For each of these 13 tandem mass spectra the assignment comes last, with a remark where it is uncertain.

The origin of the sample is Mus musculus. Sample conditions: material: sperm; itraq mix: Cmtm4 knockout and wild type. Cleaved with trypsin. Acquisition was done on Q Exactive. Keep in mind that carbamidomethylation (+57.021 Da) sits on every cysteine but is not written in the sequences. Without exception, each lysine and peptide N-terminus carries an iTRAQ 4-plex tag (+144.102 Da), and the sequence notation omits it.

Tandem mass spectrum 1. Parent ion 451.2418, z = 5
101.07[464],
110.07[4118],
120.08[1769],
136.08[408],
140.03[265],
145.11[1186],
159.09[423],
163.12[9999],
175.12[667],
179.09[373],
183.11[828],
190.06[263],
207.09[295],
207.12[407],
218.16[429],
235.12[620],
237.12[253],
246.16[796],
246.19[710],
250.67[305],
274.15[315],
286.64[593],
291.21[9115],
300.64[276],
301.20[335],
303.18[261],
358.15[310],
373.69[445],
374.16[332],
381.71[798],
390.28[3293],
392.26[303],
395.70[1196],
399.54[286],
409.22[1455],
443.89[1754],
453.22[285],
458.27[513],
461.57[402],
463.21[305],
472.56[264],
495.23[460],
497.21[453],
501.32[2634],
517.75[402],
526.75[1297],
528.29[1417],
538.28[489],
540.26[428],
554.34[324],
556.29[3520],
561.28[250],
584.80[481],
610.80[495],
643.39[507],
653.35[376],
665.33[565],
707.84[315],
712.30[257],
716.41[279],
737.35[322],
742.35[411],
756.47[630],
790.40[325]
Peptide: no reliable match

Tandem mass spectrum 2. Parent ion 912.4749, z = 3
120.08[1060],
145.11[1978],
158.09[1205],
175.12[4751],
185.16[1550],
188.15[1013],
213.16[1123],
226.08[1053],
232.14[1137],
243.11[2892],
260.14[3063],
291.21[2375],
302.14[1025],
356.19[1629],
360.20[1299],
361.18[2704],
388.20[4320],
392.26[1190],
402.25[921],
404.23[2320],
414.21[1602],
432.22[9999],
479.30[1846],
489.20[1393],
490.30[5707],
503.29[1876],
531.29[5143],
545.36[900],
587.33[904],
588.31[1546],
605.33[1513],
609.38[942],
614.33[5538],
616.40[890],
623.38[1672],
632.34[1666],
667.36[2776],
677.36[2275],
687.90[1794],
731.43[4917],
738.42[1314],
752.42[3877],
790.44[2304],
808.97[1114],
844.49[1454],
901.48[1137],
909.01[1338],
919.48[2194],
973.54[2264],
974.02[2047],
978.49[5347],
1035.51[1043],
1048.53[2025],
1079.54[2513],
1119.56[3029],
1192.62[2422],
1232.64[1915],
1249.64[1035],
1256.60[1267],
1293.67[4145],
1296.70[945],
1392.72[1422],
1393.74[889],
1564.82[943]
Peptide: unknown

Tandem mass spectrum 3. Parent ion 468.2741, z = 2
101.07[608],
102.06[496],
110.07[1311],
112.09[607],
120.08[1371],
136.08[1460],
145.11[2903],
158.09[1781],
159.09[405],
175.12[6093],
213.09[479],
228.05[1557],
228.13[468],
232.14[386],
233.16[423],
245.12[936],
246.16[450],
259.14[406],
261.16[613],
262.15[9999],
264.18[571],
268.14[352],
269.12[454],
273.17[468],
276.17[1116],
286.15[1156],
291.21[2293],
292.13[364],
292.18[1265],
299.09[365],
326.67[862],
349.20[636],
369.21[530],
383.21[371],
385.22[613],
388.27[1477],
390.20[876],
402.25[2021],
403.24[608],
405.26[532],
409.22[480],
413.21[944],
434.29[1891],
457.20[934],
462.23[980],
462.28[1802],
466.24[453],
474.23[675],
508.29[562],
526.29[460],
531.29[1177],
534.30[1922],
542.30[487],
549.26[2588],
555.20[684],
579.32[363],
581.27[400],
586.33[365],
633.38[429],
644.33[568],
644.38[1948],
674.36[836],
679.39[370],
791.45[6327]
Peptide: unknown

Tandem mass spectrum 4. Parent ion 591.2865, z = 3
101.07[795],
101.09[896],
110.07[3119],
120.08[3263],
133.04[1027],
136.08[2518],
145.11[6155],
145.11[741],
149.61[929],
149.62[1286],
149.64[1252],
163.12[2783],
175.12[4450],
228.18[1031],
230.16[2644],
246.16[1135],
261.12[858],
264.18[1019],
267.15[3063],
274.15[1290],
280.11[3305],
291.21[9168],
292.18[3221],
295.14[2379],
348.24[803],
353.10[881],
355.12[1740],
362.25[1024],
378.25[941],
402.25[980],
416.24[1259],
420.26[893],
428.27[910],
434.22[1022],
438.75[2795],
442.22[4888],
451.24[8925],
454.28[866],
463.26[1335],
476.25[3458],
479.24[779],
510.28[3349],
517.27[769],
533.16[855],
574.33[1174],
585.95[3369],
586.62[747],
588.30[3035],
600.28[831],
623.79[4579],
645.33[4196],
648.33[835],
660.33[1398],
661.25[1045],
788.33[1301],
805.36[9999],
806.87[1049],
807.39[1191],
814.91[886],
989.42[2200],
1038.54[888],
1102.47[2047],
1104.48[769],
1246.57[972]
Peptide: no confident match

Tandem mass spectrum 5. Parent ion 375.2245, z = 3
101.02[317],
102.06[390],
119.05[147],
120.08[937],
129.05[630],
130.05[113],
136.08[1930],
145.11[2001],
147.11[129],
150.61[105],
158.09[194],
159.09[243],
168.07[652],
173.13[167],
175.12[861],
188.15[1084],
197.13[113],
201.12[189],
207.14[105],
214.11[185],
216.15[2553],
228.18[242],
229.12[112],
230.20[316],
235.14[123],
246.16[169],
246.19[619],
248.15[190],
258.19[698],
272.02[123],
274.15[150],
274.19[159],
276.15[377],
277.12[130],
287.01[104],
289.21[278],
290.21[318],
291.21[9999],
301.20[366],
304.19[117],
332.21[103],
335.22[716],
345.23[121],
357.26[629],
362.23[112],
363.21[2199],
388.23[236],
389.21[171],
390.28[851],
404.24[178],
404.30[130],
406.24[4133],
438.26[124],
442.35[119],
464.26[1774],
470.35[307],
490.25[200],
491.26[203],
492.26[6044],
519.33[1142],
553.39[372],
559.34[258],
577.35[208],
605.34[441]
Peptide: AFEILDK (fairly high, 85%)
Assigned peaks:
291.21,y1
406.24,y2
519.33,y3
216.15,b1
363.21,b2
492.26,b3
605.34,b4
274.19,y1-17
388.23,y2-18
389.21,y2-17
188.15,a1
335.22,a2
464.26,a3
577.35,a4
201.12,int. LD-28
229.12,int. LD
277.12,int. FE
102.06,immonium E
120.08,immonium F
145.11,cleaved tag

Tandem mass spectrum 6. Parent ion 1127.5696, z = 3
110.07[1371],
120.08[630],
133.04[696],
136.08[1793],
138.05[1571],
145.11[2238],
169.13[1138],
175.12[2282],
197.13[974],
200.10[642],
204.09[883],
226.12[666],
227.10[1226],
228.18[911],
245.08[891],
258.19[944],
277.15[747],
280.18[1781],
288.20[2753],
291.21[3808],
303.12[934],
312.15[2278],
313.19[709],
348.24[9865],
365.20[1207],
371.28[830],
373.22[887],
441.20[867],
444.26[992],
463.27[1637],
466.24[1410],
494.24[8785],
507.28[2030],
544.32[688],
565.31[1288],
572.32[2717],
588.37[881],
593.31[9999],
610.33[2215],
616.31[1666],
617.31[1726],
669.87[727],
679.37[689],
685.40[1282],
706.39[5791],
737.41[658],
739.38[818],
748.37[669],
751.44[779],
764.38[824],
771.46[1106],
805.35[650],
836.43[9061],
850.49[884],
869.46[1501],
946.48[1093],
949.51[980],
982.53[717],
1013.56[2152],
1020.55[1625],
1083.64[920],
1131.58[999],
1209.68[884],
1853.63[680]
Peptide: no peptide assigned

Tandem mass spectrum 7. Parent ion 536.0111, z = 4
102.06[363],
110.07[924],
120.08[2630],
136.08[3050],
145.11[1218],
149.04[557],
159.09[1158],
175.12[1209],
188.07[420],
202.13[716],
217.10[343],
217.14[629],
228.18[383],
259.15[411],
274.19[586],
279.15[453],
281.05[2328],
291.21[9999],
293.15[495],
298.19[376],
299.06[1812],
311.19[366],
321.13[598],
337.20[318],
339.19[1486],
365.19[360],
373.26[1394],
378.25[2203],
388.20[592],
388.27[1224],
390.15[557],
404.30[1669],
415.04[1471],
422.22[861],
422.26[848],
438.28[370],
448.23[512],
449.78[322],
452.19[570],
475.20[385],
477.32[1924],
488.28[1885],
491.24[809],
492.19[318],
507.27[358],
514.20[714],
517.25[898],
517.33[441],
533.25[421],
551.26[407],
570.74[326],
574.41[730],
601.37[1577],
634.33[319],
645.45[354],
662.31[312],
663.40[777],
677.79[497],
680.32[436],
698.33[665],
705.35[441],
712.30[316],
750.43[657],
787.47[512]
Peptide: not identified

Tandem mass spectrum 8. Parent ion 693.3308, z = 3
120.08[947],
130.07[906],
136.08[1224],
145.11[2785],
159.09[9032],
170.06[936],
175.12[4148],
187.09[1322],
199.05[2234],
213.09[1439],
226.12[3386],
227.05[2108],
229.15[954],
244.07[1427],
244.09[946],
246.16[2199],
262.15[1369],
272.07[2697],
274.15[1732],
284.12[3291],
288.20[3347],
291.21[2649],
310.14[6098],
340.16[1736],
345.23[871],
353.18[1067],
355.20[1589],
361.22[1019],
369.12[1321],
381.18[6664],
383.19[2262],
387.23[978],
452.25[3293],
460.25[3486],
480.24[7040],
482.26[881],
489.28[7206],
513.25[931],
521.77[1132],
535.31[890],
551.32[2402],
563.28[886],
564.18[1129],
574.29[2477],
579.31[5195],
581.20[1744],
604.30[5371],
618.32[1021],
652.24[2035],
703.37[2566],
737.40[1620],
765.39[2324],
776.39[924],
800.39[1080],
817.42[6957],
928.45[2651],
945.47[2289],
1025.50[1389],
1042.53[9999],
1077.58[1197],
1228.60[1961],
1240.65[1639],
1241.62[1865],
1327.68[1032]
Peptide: unknown

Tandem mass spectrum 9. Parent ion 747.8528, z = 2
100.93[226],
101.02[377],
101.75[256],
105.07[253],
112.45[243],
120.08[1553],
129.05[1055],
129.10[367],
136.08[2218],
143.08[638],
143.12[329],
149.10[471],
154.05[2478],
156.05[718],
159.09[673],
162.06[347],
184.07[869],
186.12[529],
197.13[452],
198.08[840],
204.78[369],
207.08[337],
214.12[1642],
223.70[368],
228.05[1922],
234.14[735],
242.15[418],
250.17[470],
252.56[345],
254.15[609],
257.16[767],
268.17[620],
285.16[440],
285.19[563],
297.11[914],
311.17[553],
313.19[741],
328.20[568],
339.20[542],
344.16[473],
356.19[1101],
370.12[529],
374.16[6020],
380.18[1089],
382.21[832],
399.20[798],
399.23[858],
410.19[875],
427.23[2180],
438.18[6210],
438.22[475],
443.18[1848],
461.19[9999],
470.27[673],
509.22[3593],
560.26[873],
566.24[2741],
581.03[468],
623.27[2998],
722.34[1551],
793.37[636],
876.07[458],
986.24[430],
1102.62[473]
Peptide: no reliable match

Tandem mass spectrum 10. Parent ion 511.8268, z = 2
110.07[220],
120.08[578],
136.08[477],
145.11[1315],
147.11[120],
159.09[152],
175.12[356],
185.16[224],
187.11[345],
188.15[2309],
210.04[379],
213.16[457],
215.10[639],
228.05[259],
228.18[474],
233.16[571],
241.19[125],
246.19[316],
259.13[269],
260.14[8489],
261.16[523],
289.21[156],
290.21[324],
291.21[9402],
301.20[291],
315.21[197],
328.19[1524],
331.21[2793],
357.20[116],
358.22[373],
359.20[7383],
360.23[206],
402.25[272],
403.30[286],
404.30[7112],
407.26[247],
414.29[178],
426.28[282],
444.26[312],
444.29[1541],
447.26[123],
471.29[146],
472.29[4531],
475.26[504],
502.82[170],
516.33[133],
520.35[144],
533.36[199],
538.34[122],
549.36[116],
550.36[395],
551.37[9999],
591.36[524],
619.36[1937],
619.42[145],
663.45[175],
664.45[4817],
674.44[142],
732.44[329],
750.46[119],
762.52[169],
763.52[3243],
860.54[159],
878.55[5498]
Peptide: unassigned

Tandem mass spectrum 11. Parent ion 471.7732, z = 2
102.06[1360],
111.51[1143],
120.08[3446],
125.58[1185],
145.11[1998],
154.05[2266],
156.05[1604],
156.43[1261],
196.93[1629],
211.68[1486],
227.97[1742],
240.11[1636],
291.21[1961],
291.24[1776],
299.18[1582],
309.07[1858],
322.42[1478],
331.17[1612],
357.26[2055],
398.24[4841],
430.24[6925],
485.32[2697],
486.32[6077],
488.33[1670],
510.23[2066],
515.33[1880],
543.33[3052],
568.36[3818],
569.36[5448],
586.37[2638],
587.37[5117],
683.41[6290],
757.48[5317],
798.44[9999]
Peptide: not identified

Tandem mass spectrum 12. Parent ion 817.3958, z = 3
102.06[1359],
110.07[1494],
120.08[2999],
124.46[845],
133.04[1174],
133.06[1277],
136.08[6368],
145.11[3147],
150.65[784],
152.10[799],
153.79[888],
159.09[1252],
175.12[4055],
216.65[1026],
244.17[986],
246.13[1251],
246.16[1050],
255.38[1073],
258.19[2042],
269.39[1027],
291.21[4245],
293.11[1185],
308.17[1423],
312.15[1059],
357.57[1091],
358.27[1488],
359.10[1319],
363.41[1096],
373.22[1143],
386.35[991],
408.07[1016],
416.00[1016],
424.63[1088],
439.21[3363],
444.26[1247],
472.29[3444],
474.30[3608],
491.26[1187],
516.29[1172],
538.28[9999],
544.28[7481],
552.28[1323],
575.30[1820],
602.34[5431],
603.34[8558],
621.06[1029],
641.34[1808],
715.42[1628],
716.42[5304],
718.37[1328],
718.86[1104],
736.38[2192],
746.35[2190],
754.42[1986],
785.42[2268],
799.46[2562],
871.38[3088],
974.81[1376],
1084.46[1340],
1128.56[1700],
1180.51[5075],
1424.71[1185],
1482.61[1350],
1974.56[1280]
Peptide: LDGNPLTQSSLPPDMYECLR (fairly high, 85%)
Assigned peaks:
175.12,y1
871.38,y6
1180.51,y9
258.19,b1
373.22,b2
544.28,b4
641.34,b5
754.42,b6
516.29,a4
102.06,immonium E
133.04,immonium C(cam)
136.08,immonium Y
145.11,cleaved tag

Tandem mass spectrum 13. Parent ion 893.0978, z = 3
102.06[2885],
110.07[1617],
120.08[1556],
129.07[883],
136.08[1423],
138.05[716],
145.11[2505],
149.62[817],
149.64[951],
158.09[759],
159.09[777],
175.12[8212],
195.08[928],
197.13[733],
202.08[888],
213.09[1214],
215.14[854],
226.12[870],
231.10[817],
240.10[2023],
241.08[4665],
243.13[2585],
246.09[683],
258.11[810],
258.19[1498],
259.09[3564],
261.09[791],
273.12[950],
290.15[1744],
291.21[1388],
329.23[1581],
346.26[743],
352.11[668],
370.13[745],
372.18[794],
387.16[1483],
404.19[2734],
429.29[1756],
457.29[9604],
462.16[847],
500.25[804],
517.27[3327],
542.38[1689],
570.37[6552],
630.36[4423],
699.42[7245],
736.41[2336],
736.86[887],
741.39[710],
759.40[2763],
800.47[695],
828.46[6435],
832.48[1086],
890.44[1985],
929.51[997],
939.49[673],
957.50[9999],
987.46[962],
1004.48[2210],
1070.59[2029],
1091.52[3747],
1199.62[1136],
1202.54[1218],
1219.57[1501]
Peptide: no confident match